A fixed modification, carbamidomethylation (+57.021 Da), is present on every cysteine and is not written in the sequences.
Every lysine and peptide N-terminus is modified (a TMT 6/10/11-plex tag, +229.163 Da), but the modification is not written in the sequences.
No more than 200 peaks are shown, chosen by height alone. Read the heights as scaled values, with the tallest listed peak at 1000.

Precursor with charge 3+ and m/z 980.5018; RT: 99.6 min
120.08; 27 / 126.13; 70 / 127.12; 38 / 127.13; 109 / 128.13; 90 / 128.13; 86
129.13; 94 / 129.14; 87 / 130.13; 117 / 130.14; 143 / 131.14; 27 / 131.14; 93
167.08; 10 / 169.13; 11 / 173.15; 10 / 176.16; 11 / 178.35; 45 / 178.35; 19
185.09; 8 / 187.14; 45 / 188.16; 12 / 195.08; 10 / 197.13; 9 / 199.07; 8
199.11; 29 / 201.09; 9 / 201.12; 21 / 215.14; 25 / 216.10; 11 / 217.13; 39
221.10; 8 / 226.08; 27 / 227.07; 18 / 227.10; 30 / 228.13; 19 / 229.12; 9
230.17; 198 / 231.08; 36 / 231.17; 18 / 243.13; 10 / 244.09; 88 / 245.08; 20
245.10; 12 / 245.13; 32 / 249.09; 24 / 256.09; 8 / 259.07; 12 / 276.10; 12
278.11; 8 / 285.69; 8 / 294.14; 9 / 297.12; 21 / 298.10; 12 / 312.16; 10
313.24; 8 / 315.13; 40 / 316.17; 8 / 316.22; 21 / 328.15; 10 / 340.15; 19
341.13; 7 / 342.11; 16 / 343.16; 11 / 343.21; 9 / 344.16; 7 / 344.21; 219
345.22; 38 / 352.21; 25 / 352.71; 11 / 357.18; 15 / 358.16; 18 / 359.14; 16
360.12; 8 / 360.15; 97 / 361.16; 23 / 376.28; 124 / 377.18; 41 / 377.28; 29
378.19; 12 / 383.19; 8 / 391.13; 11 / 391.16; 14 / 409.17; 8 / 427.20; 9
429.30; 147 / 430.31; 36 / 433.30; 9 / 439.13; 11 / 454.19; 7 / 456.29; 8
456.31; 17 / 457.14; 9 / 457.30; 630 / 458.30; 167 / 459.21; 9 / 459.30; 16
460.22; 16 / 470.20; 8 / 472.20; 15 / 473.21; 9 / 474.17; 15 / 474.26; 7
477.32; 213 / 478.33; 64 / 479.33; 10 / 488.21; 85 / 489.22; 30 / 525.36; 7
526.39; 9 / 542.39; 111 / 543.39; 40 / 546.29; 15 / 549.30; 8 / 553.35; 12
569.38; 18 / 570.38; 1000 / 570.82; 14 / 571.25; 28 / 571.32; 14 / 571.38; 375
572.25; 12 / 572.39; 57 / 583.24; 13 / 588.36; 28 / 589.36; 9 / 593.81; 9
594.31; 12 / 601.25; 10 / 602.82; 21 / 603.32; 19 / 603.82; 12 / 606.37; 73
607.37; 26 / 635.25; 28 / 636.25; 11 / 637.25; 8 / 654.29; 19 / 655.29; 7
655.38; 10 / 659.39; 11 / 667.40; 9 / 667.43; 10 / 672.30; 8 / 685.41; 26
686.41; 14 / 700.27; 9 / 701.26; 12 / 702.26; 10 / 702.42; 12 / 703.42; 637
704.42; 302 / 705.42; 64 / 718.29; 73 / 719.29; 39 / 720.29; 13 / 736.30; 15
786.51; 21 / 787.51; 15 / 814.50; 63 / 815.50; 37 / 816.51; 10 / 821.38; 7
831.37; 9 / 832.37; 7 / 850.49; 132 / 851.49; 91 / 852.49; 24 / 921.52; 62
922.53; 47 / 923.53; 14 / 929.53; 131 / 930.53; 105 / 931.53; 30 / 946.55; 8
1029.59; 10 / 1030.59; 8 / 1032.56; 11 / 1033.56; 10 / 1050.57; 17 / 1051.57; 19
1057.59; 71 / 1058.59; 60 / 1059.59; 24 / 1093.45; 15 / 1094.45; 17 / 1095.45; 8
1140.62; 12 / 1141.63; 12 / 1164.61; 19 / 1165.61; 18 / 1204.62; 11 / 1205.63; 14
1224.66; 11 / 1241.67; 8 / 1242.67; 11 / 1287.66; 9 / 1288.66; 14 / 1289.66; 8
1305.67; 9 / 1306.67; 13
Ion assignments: 376.28 (y1) | 477.32 (y2) | 606.37 (y3) | 703.42 (y4) | 352.21 (y4^2) | 850.49 (y5) | 921.52 (y6) | 1050.57 (y7) | 1164.61 (y8) | 344.21 (b1) | 457.30 (b2) | 570.38 (b3) | 667.43 (b4) | 814.50 (b5) | 929.53 (b6) | 1057.59 (b7) | 1204.62 (b8) | 1305.67 (b9) | 588.36 (y3-H2O) | 685.41 (y4-H2O) | 343.21 (y4-H2O^2) | 1032.56 (y7-H2O) | 553.35 (b3-NH3) | 1140.62 (b8-CH4SO) | 1241.67 (b9-CH4SO) | 1287.66 (b9-H2O) | 316.22 (a1) | 429.30 (a2) | 542.39 (a3) | 786.51 (a5) | 1029.59 (a7) | 187.14 (int TI-CO) | 197.13 (int TI-H2O) | 199.11 (int PE-CO) | 201.09 (int EA) | 201.12 (int DL-CO) | 215.14 (int TI) | 216.10 (int DQ-CO) | 217.13 (int PF-CO) | 221.10 (int M[+15.9949]T-CO) | 227.07 (int ED-H2O) | 227.10 (int PE) | 228.13 (int LN) | 229.12 (int DL) | 231.08 (int M[+15.9949]T-H2O) | 243.13 (int IE) | 244.09 (int DQ) | 245.08 (int ED) | 245.13 (int PF) | 249.09 (int M[+15.9949]T) | 276.10 (int QM[+15.9949]) | 297.12 (int NEA-H2O) | 315.13 (int NEA) | 328.15 (int PET) | 340.15 (int IED-H2O) | 343.16 (int DLN) | 357.18 (int LNE) | 358.16 (int IED) | 360.15 (int PFD) | 391.13 (int DQM[+15.9949]) | 391.16 (int FDQ) | 459.21 (int TIED) | 472.20 (int EDLN) | 488.21 (int PFDQ) | 635.25 (int PFDQM[+15.9949]) | 736.30 (int PFDQM[+15.9949]T) | 120.08 (immonium F) | 230.17 (tag ion) | 126.13 (reporter ion) | 127.12 (reporter ion) | 127.13 (reporter ion) | 128.13 (reporter ion) | 128.13 (reporter ion) | 129.13 (reporter ion) | 129.14 (reporter ion) | 130.13 (reporter ion) | 130.14 (reporter ion) | 131.14 (reporter ion) | 131.14 (reporter ion) | 231.17 (tag ion M+1) | 245.10 (int DQ M+1) | 345.22 (b1 M+1) | 352.71 (y4^2 M+1) | 361.16 (int PFD M+1) | 377.28 (y1 M+1) | 430.31 (a2 M+1) | 458.30 (b2 M+1) | 459.30 (b2 M+2) | 473.21 (int EDLN M+1) | 478.33 (y2 M+1) | 479.33 (y2 M+2) | 489.22 (int PFDQ M+1) | 543.39 (a3 M+1) | 589.36 (y3-H2O M+1) | 607.37 (y3 M+1) | 636.25 (int PFDQM[+15.9949] M+1) | 637.25 (int PFDQM[+15.9949] M+2) | 686.41 (y4-H2O M+1) | 704.42 (y4 M+1) | 705.42 (y4 M+2) | 787.51 (a5 M+1) | 815.50 (b5 M+1) | 816.51 (b5 M+2) | 851.49 (y5 M+1) | 852.49 (y5 M+2) | 922.53 (y6 M+1) | 923.53 (y6 M+2) | 930.53 (b6 M+1) | 931.53 (b6 M+2) | 1030.59 (a7 M+1) | 1033.56 (y7-H2O M+1) | 1051.57 (y7 M+1) | 1058.59 (b7 M+1) | 1059.59 (b7 M+2) | 1141.63 (b8-CH4SO M+1) | 1165.61 (y8 M+1) | 1205.63 (b8 M+1) | 1242.67 (b9-CH4SO M+1) | 1288.66 (b9-H2O M+1) | 1289.66 (b9-H2O M+2) | 1306.67 (b9 M+1)
Proposed sequence: NLIPFDQM[+15.9949]TIEDLNEAFPETK
Probability: 99%
Alternatives: none close
Mods: oxidation on M8
Molecular formula: C126[13C]8H209N27[15N]2O42S
Backbone bonds with an ion: 17 of 20
From protein: ATP synthase peripheral stalk subunit d, mitochondrial (ATP5PD, O75947)
Taxon: Homo sapiens

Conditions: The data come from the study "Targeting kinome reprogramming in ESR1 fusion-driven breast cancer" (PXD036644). Species in the dataset: Homo sapiens and Mus musculus. The sample: material: patient-derived xenograft tumor; clinical group: ER-positive breast cancer; fraction: 04. Cleavage enzyme: trypsin. Data were collected with HCD fragmentation on LTQ Orbitrap.